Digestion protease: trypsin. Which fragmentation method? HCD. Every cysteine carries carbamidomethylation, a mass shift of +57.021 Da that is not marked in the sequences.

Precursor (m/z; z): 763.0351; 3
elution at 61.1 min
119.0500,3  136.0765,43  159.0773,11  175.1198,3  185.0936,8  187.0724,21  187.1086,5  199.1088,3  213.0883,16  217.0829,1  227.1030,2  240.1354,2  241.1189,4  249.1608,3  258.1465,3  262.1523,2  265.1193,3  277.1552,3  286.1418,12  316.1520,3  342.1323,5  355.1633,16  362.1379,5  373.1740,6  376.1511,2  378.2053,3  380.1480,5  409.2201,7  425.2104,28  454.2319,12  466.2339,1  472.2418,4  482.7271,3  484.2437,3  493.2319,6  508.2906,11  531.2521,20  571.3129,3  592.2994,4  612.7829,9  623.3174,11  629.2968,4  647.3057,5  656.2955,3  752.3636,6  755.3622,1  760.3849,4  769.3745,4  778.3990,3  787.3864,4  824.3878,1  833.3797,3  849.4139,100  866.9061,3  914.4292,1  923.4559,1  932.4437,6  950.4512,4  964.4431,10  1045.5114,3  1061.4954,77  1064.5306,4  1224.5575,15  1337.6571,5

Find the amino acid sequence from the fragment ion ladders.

A neutral mass of 2286.083 Da follows from the precursor at m/z 763.0351 with charge 3+.

From a start of water plus a proton (19.018), the y ions read from the C-terminal end:
y1 175.1198: +156.1020 = R
y2 262.1523: +87.0325 = S
y3 409.2201: +147.0678 = F
y4 508.2906: +99.0705 = V
y5 623.3174: +115.0268 = D
y6 752.3636: +129.0462 = E
y7 849.4139: +97.0503 = P
y8 964.4431: +115.0292 = D
y9 1061.4954: +97.0523 = P
y10 1224.5575: +163.0621 = Y
Subtract the last y ion from the whole peptide (MH+): 1062.53 = unidentified residues

b ladder from the N-terminus, baseline proton = 1.007:
b(n) 187.0724: +186.0651 = a gap consistent with W, or A + D, or E + G
b(n) 286.1418: +99.0694 = V
b(n) 373.1740: +87.0322 = S
b(n) 472.2418: +99.0678 = V
b(n) 571.3129: +99.0711 = V
b(n) 787.3864: +216.0735 = a gap consistent with D + T, or E + S
b(n) 950.4512: +163.0648 = Y

Joining the ladders at b 950.4512 and y 1224.5575: 113.09 = L/I

The steps fix <gap 186.0651>VSVV<gap 216.0735>YLYPDPEDVFSR, where a mass stands for residues that they leave open. L is written for L/I.

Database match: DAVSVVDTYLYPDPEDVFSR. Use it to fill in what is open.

186.0651 = DA (calculated 186.064)
216.0735 = DT (calculated 216.075)
Calculated mass 2286.069 Da; observed 2286.083 Da.

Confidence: 99%
Explained peaks: 136.0765 is imm. Y; 159.0773 is a2; 175.1198 is y1; 185.0936 is PD-CO internal; 187.0724 is b2; 187.1086 is VS internal; 199.1088 is PE-CO internal; 213.0883 is PD internal; 217.0829 is DT internal; 227.1030 is PE internal; 249.1608 is YL-CO internal; 258.1465 is a3; 262.1523 is y2; 265.1193 is TY internal; 277.1552 is YL internal; 286.1418 is b3; 316.1520 is VDT internal; 342.1323 is DPE internal; 355.1633 is b4-H2O; 362.1379 is DTY-H2O internal; 373.1740 is b4; 376.1511 is YPD internal; 378.2053 is TYL internal; 380.1480 is DTY internal; 409.2201 is y3; 425.2104 is y7++; 454.2319 is b5-H2O; 472.2418 is b5; 482.7271 is y8++; 493.2319 is DTYL internal; 508.2906 is y4; 531.2521 is y9++; 571.3129 is b6; 612.7829 is y10++; 623.3174 is y5; 752.3636 is y6; 769.3745 is b8-H2O; 787.3864 is b8; 849.4139 is y7; 932.4437 is b9-H2O; 950.4512 is b9; 964.4431 is y8; 1061.4954 is y9; 1224.5575 is y10